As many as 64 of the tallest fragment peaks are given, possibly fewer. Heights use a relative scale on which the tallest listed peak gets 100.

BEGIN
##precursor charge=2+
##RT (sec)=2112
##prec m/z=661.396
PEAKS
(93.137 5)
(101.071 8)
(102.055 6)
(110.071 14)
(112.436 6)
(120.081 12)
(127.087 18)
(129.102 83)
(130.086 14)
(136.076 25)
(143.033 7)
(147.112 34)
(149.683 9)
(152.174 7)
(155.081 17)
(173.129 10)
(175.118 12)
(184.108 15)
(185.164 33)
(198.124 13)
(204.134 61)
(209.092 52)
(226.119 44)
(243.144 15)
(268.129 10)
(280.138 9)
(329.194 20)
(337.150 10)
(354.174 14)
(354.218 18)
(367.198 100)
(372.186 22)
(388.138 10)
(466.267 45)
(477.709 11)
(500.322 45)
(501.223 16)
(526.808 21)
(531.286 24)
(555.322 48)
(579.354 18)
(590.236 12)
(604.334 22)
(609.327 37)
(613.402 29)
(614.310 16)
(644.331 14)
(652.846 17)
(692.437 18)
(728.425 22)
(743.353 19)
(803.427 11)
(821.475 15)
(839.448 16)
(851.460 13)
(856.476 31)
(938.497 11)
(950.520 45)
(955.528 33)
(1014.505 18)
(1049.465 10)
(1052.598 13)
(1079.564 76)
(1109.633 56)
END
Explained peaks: 147.112 y1 +K | 500.322 y4 +PQK | 613.402 y5 +L | 728.425 y6 +D | 856.476 y7 +Q | 1052.598 y9 +PV | 526.808 y9^2 | 1109.633 y10 +G | 555.322 y10^2 | 129.102 y1-H2O | 130.086 y1-NH3 | 839.448 y7-NH3 | 185.164 a2 | 101.071 Q immonium
Candidates:
  LVGPVQDLPQKK (firm)
Modifications: none
Formula: C60H104N16O17
Protein: Inner membrane complex protein IMC2A (IMC2A, S8G6H2)
Order not shown by the fragments: L1-V2, P4-V5, P9-K11
Probable co-eluting peptide: NKEEELIVYGK, charge 2, m/z 661.35; its peaks: 204.134 y2 | 243.144 b2 | 367.198 y3 | 372.186 b3 | 466.267 y4 | 692.437 y6 | 743.353 b6 | 821.475 y7 | 950.520 y8 | 1079.564 y9

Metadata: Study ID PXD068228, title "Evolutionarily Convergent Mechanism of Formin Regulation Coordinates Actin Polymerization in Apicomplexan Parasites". This one is from Toxoplasma gondii ME49. Sample conditions: strain: ME49; extract: in-gel tryptic digest. Digestion protease: trypsin. The mass spectrometer used for acquisition was Orbitrap Eclipse.